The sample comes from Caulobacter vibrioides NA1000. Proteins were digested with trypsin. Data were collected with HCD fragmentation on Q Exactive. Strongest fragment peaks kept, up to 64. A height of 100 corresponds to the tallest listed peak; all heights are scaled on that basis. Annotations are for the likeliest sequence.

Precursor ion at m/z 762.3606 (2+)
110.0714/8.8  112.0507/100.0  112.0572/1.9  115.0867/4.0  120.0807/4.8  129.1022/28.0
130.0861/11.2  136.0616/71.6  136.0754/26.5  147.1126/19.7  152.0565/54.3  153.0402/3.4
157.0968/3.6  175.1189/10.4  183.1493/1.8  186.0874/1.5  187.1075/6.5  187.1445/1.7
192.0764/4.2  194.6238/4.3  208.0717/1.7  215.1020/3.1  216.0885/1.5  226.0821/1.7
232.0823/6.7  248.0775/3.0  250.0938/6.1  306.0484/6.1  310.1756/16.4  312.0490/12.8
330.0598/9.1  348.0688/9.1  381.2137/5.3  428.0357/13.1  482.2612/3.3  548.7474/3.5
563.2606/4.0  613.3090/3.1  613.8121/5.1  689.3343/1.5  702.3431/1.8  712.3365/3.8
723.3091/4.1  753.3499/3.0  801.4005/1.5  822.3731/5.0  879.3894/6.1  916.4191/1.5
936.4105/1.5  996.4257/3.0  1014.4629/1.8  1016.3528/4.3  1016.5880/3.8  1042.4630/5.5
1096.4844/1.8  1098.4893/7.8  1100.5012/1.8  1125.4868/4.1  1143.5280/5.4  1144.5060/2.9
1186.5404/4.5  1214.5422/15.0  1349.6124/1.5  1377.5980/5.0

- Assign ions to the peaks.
  y1 +K at 147.1126, y2 +Y at 310.1756, y3 +A at 381.2137, y4 +T at 482.2612, y6 +GY at 702.3431, y7 +V at 801.4005, y11^2+ at 613.8121, b7 at 723.3091, b8 +V at 822.3731, b9 +G at 879.3894, b10 +Y at 1042.4630, b12 +TA at 1214.5422, b13 +Y at 1377.5980, y1-H2O at 129.1022, y1-NH3 at 130.0861, b11-H2O at 1125.4868, b11-H2O^2+ at 563.2606, a10 at 1014.4629, a12 at 1186.5404, a13 at 1349.6124, parent-H2O^2+ at 753.3499, imm(Y) at 136.0754

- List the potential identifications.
  [-17.0265]-QGEGPRDVGYTAYK (confident, 99%)